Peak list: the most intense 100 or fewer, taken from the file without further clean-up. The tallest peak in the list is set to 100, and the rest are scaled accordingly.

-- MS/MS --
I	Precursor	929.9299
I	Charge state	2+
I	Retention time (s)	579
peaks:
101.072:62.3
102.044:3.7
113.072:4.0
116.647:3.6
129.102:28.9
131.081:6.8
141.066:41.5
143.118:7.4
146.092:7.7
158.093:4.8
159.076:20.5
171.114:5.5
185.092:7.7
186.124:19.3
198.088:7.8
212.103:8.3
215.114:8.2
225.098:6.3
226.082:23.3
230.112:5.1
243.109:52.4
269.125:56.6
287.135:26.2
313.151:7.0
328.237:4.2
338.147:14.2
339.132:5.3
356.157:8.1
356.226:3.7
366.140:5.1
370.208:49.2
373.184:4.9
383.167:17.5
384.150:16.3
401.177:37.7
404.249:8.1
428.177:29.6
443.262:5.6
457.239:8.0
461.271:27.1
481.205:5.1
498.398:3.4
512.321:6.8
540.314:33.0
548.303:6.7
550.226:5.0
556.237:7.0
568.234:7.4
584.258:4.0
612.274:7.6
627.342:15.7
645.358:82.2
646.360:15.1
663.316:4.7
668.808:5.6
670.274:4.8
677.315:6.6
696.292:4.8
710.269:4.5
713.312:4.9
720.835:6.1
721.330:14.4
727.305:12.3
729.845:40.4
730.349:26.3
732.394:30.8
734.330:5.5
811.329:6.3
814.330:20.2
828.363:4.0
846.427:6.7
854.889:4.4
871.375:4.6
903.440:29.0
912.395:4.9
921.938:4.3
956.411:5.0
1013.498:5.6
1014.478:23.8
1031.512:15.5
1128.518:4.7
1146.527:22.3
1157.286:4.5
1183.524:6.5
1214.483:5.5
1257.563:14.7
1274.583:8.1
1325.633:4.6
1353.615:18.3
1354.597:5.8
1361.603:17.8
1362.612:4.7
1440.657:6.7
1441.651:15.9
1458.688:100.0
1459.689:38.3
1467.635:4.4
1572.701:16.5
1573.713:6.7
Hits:
1) GTQNPSQDQGNSPSGKGIS: tentative
2) GTQNPSQDQGNSPSGKGLS: tentative
Measured neutral mass: 1857.845 Da
Peak assignments (first sequence): 101.072: Imm-Q, 131.081: a_2, 141.066: b_2-H2O, 143.118: int(GI-CO), 159.076: b_2, 171.114: int(GI), 185.092: int(PS), 186.124: int(GK), 212.103: int(NP), 215.114: int(QN-CO), 230.112: int(TQ), 243.109: int(QN), 269.125: b_3-H2O, 287.135: b_3, 313.151: int(PSQ), 356.157: int(GNSP), 356.226: int(GKGI), 370.208: int(PSGK), 373.184: a_4, 383.167: b_4-H2O, 384.150: b_4-NH3, 401.177: b_4, 404.249: y_4, 428.177: int(PSQD), 443.262: y_5-H2O, 461.271: y_5, 481.205: b_5-NH3, 540.314: int(PSGKGI), 548.303: y_6, 556.237: int(PSQDQ), 568.234: b_6-NH3, 627.342: y_7-H2O, 645.358: y_7, 646.360: y_7 isotope, 696.292: b_7-NH3, 713.312: b_7, 720.835: y_15-H2O 2+, 721.330: y_15-NH3 2+, 729.845: y_15 2+, 730.349: y_15 2+ isotope, 732.394: y_8, 811.329: b_8-NH3, 828.363: b_8, 846.427: y_9, 903.440: y_10, 956.411: b_9, 1013.498: y_11-H2O, 1014.478: y_11-NH3, 1031.512: y_11, 1128.518: y_12-H2O, 1146.527: y_12, 1214.483: b_12, 1257.563: y_13-NH3, 1274.583: y_13, 1361.603: y_14, 1362.612: y_14 isotope, 1440.657: y_15-H2O, 1441.651: y_15-NH3, 1458.688: y_15, 1459.689: y_15 isotope, 1572.701: y_16, 1573.713: y_16 isotope

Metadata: Sample: Homo sapiens. Recorded for this sample: material: ejaculated spermatozoa. Acquired with HCD fragmentation.